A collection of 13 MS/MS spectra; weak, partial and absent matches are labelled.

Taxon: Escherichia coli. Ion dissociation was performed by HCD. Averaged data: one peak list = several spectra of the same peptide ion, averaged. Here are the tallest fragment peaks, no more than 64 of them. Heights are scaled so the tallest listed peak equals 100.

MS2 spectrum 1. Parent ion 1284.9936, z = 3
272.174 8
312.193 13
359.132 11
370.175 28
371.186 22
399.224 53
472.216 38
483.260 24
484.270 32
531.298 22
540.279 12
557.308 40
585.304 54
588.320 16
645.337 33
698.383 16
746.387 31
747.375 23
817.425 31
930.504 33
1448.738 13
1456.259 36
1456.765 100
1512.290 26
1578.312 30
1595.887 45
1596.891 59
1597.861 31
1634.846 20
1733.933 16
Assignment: DLIGWIDQPSVELSNALMHHPDIN[+0.9840]LILATGGPGMVK [tentative, 60%] / DLIGWIDQPSVELSN[+0.9840]ALMHHPDINLILATGGPGMVK [doubtful, 25%]
Fragment annotation (best match):
y28++	1456.765
y16	1596.891
b5	585.304
b4	399.224
a5	557.308
internal-GWID	472.216
y10	930.504
y7	645.337
y8	746.387
y9	817.425
y30++	1578.312
y29-NH3++	1512.290
y5	531.298
y31++	1634.846
y17	1733.933
y6	588.320
b6	698.383
b13-H2O	1448.738

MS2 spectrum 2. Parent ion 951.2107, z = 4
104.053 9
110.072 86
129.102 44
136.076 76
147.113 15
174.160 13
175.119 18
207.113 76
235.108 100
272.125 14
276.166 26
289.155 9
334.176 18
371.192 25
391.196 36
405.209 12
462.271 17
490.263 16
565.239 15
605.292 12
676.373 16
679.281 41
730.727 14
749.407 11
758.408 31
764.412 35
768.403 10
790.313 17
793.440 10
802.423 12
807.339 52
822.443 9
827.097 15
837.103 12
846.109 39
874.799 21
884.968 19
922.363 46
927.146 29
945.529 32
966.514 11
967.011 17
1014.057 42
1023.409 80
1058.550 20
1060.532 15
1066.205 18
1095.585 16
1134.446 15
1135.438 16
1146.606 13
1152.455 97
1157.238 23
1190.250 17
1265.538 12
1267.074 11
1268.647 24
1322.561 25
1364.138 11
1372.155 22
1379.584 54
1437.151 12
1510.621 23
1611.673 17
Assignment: AYVGVDPVKEPIPVR[+0.9840]PTAHYTMGGIETDQNC[+57.0215]ETR [confident, 99%]
Calculated mass: 3800.8138 Da
Cleavages seen: 21 of 33
Fragment annotation:
b2	235.108
y9	1152.455
immonium H	110.072
y8	1023.409
immonium Y	136.076
a2	207.113
y12	1379.584
y6	807.339
y7	922.363
y5	679.281
b4	391.196
b26+++	927.146
y2	276.166
internal-VGVD	371.192
y11	1322.561
y13	1510.621
b10	1058.550
y1	175.119
b3	334.176
y6-NH3	790.313
a5	462.271
y14	1611.673
y9-NH3	1135.438
b5	490.263
y9-H2O	1134.446
y4	565.239
internal-GVD	272.125
b21++	1146.606
y3	405.209
b6	605.292
y10	1265.538
y25++	1437.151
y24-NH3++	1364.138
immonium M	104.053

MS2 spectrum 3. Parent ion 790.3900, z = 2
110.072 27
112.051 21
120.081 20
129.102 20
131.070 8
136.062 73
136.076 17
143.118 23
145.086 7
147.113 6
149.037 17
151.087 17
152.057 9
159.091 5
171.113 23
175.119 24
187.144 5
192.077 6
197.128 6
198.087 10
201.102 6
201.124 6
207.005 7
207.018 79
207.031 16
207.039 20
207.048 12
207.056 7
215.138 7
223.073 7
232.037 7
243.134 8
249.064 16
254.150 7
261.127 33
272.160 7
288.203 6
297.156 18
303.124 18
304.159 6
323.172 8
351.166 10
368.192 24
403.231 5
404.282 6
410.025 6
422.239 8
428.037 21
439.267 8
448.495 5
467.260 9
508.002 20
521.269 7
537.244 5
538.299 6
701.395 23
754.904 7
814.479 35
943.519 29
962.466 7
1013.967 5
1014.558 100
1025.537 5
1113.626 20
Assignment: AVT[+79.9663]N[+0.9840]VAELNALVER [confident, 99%]
Calculated mass: 1578.7655 Da
Cleavages seen: 9 of 13
Fragment annotation:
y9	1014.558
y7	814.479
y8	943.519
y1	175.119
a2	143.118
y6	701.395
b2	171.113
y10	1113.626
b3-H3PO4	254.150
y2	304.159
y3	403.231

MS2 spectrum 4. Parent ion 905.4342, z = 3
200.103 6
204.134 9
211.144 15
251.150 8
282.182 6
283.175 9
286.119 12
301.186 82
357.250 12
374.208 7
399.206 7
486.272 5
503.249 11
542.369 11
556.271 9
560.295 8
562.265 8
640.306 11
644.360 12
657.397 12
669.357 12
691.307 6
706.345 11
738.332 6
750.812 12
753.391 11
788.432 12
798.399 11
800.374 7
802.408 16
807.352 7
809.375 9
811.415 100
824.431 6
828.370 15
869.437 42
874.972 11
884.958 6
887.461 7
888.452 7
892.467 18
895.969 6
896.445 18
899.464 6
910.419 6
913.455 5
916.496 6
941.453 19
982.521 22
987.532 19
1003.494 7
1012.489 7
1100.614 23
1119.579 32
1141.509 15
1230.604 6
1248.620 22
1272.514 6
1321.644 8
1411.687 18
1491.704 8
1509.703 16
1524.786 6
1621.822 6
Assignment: AQAAHQMATC[+57.0215]AMN[+0.9840]NILAQMN[+0.9840]GKPLK [tentative, 50%] / AQAAHQMATC[+57.0215]AMNN[+0.9840]ILAQMN[+0.9840]GKPLK [tentative, 45%]
Fragment annotation (best match):
y10	1100.614
y9	987.532
b11	1141.509
y3	357.250
y6	657.397
y7	788.432
y5	542.369
b8	809.375
b7	738.332
b2	200.103
y8	916.496
b9	910.419
b12	1272.514

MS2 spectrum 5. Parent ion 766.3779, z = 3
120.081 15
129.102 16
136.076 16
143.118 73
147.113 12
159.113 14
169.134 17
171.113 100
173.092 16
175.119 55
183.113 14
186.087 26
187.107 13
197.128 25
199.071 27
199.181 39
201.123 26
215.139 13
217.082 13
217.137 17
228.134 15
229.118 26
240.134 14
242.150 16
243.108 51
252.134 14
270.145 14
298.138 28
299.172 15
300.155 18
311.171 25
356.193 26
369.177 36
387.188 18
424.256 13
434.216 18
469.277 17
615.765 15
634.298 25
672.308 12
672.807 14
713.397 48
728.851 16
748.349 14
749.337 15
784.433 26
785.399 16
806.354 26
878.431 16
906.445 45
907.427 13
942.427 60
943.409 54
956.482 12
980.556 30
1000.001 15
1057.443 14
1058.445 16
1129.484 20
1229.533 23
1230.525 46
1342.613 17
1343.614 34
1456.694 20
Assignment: AVESVGGQLLITADHGN[+0.9840]AEQMR [confident, 99%]
Calculated mass: 2296.1118 Da
Cleavages seen: 16 of 21
Fragment annotation:
b2	171.113
a2	143.118
y1	175.119
y8	943.409
internal-GGQ	243.108
y11	1230.525
y17++	906.445
b4-H2O	369.177
y12	1343.614
internal-ES-H2O	199.071
internal-GQ	186.087
internal-VE	229.118
y7	806.354
internal-VE-CO	201.123
internal-GGQL	356.193
internal-IT-H2O	197.128
y5	634.298
y13	1456.694
y10	1129.484
b3	300.155
y3	434.216
b4	387.188
internal-QL	242.150
y13++	728.851
internal-TA	173.092
y14++	785.399
y9	1058.445
y11++	615.765
internal-GQL	299.172
y6	749.337
y12++ isotope	672.807
internal-SV-CO	159.113
internal-IT	215.139
internal-ES	217.082
internal-SV	187.107
y12++	672.308

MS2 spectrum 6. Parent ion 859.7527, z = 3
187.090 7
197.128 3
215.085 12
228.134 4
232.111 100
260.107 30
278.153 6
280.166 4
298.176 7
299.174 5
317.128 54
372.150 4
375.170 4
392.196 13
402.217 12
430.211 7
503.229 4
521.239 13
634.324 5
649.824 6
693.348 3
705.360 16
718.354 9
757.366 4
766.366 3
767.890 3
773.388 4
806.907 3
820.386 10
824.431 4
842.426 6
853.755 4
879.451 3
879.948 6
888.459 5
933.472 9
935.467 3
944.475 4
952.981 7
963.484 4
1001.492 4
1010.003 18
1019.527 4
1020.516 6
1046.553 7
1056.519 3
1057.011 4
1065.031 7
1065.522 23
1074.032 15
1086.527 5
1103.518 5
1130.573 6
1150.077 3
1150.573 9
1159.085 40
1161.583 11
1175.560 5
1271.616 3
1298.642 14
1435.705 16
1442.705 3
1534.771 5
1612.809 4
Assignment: C[+57.0215]VGIQN[+0.9840]EQLVHHDIIDAIENMK [fairly confident, 95%]
Calculated mass: 2576.2363 Da
Cleavages seen: 18 of 21
Fragment annotation:
a2	232.111
b3	317.128
b2	260.107
y18-H2O++	1065.522
y12	1435.705
y6	705.360
y11	1298.642
y3	392.196
y4	521.239
a4	402.217
y10	1161.583
y7	820.386
y12++	718.354
y8	933.472
y9	1046.553
b4	430.211
y16++	952.981
y2	278.153
y11++	649.824
y15-NH3++	879.948
internal-GIQ	299.174
y5	634.324
y13	1534.771
y15++	888.459
y17-H2O++	1001.492
y14++	824.431
p-H2O+++	853.755
y16-NH3++	944.475
y4-H2O	503.229
y3-NH3	375.170
y20+++	773.388
y13++	767.890

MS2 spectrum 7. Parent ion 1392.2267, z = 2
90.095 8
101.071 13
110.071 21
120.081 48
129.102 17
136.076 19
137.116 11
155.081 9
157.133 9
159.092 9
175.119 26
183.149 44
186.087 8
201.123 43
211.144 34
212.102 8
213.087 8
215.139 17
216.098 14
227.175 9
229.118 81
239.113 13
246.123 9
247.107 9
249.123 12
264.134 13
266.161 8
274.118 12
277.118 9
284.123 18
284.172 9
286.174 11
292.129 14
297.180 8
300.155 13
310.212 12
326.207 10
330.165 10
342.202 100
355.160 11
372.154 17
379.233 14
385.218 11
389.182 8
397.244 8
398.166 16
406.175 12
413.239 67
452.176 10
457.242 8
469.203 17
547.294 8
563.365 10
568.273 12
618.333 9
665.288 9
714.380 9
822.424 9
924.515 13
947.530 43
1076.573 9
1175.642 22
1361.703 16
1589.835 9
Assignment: DLLAITPGENAVN[+0.9840]IADVEPASELFKR [leaning, 75%] / DLLAITPGEN[+0.9840]AVNIADVEPASELFKR [doubtful, 15%]
Fragment annotation (best match):
b3	342.202
b2	229.118
b4	413.239
immonium F	120.081
y8	947.530
a2	201.123
y1	175.119
y10	1175.642
internal-PGE	284.123
internal-PGENA	469.203
internal-IT	215.139
internal-GENA	372.154
y12	1361.703
internal-PGEN	398.166
internal-N[+0.9840]IA	300.155
internal-PGENAV	568.273
internal-AIT	286.174
y4	563.365
internal-SEL	330.165
internal-LL	227.175
internal-PG	155.081
y9	1076.573
internal-NA	186.087

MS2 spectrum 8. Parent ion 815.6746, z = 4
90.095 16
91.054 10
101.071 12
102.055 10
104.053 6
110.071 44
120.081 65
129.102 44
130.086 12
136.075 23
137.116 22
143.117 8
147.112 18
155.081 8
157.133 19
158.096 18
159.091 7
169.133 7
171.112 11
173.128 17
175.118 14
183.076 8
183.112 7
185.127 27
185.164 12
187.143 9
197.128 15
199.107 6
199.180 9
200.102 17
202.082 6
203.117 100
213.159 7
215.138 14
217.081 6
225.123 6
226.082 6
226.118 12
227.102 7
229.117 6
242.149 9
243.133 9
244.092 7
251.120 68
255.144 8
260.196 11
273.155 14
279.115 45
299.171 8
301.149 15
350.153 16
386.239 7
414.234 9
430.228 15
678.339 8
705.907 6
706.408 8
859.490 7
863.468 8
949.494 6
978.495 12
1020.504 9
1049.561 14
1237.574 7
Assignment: no reliable match

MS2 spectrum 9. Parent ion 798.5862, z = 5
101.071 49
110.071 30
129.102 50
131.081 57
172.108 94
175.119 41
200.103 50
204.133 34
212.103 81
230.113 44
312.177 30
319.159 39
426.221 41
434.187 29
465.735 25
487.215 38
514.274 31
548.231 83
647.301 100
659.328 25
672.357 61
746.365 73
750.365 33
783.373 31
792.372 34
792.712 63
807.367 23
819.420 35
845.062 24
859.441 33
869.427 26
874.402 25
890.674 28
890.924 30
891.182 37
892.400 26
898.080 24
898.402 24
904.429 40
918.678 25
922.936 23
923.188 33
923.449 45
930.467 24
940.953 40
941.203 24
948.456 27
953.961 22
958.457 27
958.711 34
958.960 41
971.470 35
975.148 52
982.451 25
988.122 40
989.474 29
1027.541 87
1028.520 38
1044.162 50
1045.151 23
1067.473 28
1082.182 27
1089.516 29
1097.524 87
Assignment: ASAAESAGGHLDPQNTGKHEGPEGAGHLGDLPALVVNN[+0.9840]DGK [fairly confident, 85%]
Calculated mass: 3987.8947 Da
Cleavages seen: 10 of 40
Fragment annotation:
y6	647.301
y10	1027.541
y5	548.231
b3-H2O	212.103
y7	746.365
a2	131.081
b33+++	1044.162
y1-H2O	129.102
immonium Q	101.071
b3	230.113
b31+++	988.122
y3	319.159
y2	204.133
y8	859.441
y10++	514.274
immonium H	110.071
y4	434.187
b12	1067.473

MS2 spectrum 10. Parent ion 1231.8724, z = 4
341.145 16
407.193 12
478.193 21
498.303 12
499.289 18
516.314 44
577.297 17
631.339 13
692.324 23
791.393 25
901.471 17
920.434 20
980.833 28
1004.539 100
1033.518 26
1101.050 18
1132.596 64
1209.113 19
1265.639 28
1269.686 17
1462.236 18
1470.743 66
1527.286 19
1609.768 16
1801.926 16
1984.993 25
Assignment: DKYGLDVELVTFNDYVLPNEALSKGDIDANAFQHKPYLDQQLK [fairly confident, 90%]
Calculated mass: 4923.4607 Da
Cleavages seen: 15 of 42
Fragment annotation:
y8	1004.539
y26++	1470.743
b10	1132.596
y4	516.314
y26+++	980.833
b9	1033.518
b7	791.393
b17	1984.993
b6	692.324
internal-TFND	478.193
b8	920.434
y27++	1527.286
y4-NH3	499.289
y26-NH3++	1462.236
y19++	1101.050
y10	1269.686
b5	577.297
internal-PNE	341.145
b14	1609.768
y5	631.339
b3	407.193
y4-H2O	498.303

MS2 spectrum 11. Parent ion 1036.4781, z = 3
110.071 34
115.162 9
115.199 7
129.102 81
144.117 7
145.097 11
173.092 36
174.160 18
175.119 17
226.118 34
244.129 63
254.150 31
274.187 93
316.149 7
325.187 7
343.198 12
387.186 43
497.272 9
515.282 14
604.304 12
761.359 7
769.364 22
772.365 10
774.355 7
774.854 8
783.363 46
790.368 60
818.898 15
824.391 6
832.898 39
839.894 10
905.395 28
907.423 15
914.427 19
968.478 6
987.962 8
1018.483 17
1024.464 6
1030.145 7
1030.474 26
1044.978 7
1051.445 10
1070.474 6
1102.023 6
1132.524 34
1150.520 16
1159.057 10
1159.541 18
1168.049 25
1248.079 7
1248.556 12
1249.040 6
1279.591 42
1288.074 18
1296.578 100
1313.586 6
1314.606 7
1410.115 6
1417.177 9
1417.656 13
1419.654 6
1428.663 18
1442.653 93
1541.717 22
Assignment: ATVDKPC[+57.0215]PVNMTN[+0.9840]HVYFNLDGEQSDVR [leaning, 70%] / ATVDKPC[+57.0215]PVN[+0.9840]MTNHVYFNLDGEQSDVR [doubtful, 25%]
Fragment annotation (best match):
y2	274.187
y12	1442.653
internal-DK	244.129
y7	790.368
b4	387.186
y11	1279.591
b2	173.092
y10	1132.524
immonium H	110.071
b3-H2O	254.150
y8	905.395
p-H2O+++	1030.474
y13	1541.717
y22-H2O++	1288.074
b20++	1159.541
y9	1018.483
y1	175.119
b20-H2O++	1150.520
b5	515.282
y5	604.304
y21++	1248.556
internal-VDK	343.198
a2	145.097
y14++	839.894
b7	772.365
b5-H2O	497.272
b14-H2O++	774.854
internal-TVD	316.149
b12	1314.606
b15-H2O++	824.391
y18++	1070.474
b9	968.478
b19++	1102.023
y21++ isotope	1249.040
y24-NH3++	1410.115

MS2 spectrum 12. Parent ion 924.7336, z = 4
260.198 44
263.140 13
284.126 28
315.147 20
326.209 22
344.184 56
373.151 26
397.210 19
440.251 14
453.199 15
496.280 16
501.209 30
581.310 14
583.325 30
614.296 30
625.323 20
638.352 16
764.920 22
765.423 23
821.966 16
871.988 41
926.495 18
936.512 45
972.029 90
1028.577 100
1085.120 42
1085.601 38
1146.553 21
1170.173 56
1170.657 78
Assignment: DAWQLSNQN[+0.9840]GEIGLLLAETLIALNRSEDAEAVLK [leaning, 75%] / DAWQLSN[+0.9840]QNGEIGLLLAETLIALNRSEDAEAVLK [doubtful, 15%]
Fragment annotation (best match):
y19++	1028.577
y18++	972.029
y22++ isotope	1170.657
internal-ETL	344.184
y22++	1170.173
y17++	936.512
y2	260.198
y20++	1085.120
y16++	871.988
b4	501.209
b5	614.296
b3	373.151
y14++ isotope	765.423
y14++	764.920
internal-WQ	315.147

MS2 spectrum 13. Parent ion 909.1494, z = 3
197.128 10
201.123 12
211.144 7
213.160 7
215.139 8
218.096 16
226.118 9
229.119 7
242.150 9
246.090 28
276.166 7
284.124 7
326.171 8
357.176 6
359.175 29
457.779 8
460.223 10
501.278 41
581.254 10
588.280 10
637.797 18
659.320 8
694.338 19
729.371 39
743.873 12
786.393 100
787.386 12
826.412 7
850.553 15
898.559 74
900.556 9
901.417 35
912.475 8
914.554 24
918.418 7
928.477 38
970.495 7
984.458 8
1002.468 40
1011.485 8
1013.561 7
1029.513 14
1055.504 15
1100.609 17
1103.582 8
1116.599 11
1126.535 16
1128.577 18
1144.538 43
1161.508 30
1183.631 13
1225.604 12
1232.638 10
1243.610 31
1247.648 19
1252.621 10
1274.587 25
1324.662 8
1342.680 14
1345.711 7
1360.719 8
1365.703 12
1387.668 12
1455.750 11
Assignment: DLKPVVEMGPDALIM[+15.9949]SDPGLIMLVR [leaning, 80%] / DLKPVVEMGPDALIMSDPGLIM[+15.9949]LVR [doubtful, 5%]
Fragment annotation (best match):
y8	898.559
y4-NH3	501.278
y11	1247.648
y10	1100.609
y12-H2O	1342.680
y11-CH4SO	1183.631
b13	1365.703
a2	201.123
b12	1252.621
y12	1360.719
b8	912.475
b2	229.119
y9	1013.561
internal-PDA	284.124